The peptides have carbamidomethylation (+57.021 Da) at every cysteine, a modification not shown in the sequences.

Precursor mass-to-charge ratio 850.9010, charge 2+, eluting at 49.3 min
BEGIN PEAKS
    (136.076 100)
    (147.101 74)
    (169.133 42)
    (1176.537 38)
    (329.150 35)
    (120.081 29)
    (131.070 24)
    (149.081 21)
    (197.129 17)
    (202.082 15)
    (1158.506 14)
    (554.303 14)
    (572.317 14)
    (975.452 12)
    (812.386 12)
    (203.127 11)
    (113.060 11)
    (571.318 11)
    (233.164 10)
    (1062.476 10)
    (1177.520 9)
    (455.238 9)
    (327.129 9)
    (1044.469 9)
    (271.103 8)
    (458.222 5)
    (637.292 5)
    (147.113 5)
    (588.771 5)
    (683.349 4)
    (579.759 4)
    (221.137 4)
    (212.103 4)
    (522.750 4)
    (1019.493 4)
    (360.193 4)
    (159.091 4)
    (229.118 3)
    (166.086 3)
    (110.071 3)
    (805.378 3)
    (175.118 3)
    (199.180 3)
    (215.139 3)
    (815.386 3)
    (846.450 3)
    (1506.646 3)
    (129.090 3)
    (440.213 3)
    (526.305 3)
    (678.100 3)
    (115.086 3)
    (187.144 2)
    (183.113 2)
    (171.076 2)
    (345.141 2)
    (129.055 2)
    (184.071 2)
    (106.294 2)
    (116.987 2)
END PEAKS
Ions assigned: y1 +F 166.086; y2 +Y 329.150; b4 455.238; b5 +V 554.303; b6 +E 683.349; b7 +E 812.386; b8 +Y 975.452; b9 +S 1062.476; b10 +N 1176.537; b10++ 588.771; b11++ +P 637.292; b9-H2O 1044.469; b9-H2O++ 522.750; b10-H2O 1158.506; b10-H2O++ 579.759; int(PV-CO) 169.133; int(SN-H2O) 184.071; int(PV) 197.129; int(SN) 202.082; int(NP) 212.103; int(VE) 229.118; int(PVY) 360.193; Imm-H 110.071; Imm-F 120.081; Imm-Y 136.076
Best match: IGFHVEEYSNPVYF (almost certain)
Mods: none
Elemental formula: C82H109N17O23
Calculated monoisotopic mass: 1699.7882 Da
Mass error: -0.5 ppm
Explained intensity: 59%
Bond coverage: 10 of 13
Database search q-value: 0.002

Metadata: Organism of origin: Oryza sativa. Digested with trypsin. Mass spectrometer used: Q Exactive.